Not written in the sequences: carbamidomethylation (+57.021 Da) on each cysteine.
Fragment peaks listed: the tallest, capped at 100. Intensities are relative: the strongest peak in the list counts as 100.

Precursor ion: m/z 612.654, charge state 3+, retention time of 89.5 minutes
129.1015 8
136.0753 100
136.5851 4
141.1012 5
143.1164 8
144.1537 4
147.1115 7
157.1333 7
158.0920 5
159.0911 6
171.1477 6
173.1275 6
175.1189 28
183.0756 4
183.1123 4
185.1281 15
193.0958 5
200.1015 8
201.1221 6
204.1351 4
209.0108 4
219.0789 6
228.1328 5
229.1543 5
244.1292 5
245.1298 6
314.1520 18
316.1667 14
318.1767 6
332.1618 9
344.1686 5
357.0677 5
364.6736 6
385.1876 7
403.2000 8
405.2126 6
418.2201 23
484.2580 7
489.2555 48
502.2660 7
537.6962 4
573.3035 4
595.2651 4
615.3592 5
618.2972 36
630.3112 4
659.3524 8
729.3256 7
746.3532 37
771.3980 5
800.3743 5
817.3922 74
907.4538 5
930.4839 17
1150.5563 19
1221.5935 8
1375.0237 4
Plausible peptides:
#1 ISMLAVAGYLAQEAGWR (0.98)
Elemental formula: C83H130N22O23S
Backbone bonds with an ion: 11 of 16
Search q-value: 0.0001
Taxon: Phaeodactylum tricornutum
Order not shown by the fragments: I1-S2, L4-V6, G8-Y9, G15-W16
What each peak is:
175.12: y1+
418.22: y3+
489.26: y4+
245.13: y4++
618.30: y5+
746.35: y6+
817.39: y7+
930.48: y8+
1150.56: y10+
1221.59: y11+
502.27: y14+++
201.12: b2+
332.16: b3+
615.36: b6+
158.09: y1-NH3+
344.17: y2-NH3+
729.33: y6-NH3+
364.67: y6-H2O++
800.37: y7-NH3+
183.11: b2-H2O+
314.15: b3-H2O+
173.13: a2+
157.13: LA-CO internal
185.13: LA internal
200.10: AQ internal
219.08: SM internal
228.13: VAG internal
316.17: MLA internal
403.20: SMLA internal
405.21: AGYL internal
136.08: Imm-Y
159.09: Imm-W

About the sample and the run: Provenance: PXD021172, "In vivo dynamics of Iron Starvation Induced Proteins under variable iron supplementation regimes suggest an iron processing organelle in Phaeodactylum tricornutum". In terms of species, the sample is from Phaeodactylum tricornutum. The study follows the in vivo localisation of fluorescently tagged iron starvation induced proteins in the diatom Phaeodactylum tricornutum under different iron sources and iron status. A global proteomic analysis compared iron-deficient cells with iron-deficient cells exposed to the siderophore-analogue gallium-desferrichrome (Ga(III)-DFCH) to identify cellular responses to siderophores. Conditions of this sample: material: cells. Digest: trypsin. Data were collected on Q Exactive Plus.